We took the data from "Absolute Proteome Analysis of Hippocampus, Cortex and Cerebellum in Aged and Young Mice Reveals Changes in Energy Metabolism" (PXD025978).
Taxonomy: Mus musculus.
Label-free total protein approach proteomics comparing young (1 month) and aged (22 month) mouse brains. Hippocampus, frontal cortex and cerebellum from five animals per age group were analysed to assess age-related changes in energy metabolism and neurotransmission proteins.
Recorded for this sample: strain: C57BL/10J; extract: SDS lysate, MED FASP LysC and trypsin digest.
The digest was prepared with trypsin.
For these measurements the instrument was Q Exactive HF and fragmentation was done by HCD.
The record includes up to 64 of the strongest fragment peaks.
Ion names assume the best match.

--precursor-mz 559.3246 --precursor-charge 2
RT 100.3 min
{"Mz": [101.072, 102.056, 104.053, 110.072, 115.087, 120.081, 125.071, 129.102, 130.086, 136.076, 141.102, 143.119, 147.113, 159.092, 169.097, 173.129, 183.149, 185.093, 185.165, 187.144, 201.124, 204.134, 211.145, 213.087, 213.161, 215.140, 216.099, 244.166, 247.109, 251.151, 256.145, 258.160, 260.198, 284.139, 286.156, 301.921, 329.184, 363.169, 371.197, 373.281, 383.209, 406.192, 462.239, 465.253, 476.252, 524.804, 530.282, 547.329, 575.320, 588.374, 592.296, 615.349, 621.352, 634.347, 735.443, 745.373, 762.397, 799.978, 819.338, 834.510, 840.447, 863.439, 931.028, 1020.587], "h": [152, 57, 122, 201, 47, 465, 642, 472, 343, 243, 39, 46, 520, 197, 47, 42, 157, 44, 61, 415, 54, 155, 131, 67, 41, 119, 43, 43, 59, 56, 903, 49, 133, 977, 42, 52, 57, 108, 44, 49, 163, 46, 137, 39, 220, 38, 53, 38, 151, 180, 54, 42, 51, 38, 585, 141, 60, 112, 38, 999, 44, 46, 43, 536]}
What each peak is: 147.113 -> y1+, 260.198 -> y2+, 373.281 -> y3+, 588.374 -> y5+, 735.443 -> y6+, 834.510 -> y7+, 1020.587 -> y8+, 284.139 -> b2+, 383.209 -> b3+, 530.282 -> b4+, 745.373 -> b6+, 129.102 -> y1-H2O+, 130.086 -> y1-NH3+, 840.447 -> b7-H2O+, 256.145 -> a2+, 216.099 -> int SQ, 258.160 -> int WV-CO, 286.156 -> int WV, 329.184 -> int SQL, 363.169 -> int FSQ, 462.239 -> int VFSQ, 476.252 -> int FSQL, 101.072 -> Imm-Q, 120.081 -> Imm-F, 159.092 -> Imm-W
Rank 1: PWVFSQLIK
Probability correct: 99%
Elemental formula: C56H84N12O12; Monoisotopic mass: 1116.6332 Da; Bond coverage: 7 of 8; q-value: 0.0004; Order not fixed by the main ion series: S5-Q6